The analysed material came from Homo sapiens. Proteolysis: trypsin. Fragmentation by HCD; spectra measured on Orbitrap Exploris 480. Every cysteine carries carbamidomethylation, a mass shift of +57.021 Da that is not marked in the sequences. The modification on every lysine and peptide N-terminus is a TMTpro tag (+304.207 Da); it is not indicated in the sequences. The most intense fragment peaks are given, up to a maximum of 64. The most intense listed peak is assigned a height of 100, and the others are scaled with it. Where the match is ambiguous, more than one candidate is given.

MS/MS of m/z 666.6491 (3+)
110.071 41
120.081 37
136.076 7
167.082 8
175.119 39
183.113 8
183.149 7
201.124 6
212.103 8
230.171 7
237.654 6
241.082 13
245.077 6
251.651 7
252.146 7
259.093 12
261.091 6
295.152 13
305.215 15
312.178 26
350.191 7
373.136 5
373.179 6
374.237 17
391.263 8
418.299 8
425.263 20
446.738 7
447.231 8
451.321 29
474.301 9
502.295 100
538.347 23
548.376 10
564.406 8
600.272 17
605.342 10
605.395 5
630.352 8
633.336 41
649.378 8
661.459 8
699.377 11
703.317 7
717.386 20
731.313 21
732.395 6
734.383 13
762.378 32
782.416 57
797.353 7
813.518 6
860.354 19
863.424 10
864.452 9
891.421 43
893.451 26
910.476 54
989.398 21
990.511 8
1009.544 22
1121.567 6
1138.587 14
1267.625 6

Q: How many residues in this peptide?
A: 13 residues long.

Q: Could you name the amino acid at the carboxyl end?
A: Arginine (R).

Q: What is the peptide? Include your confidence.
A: S[Phospho]QMEEVQDELIHR, near certain, 99%

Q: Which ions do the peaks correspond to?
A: b2-H3PO4 502.30 | y6 782.42 | y7 910.48 | b5-H3PO4 891.42 | immonium H 110.07 | b3-H3PO4 633.34 | y1 175.12 | b4-H3PO4 762.38 | y2 312.18 | y7-NH3 893.45 | y4 538.35 | y8 1009.54 | b5 989.40 | b3 731.31 | y3 425.26 | b4 860.35 | b2 600.27 | tag ion 305.22 | y9 1138.59 | internal-EE-H2O 241.08 | y2-NH3 295.15 | internal-EE 259.09 | b12-H3PO4²⁺ 863.42 | y7-NH3²⁺ 447.23 | y5-H2O 649.38 | y7-H2O²⁺ 446.74 | a3 703.32 | y10 1267.63 | internal-ME 261.09 | internal-DE 245.08 | y9-NH3 1121.57 | internal-QDE 373.14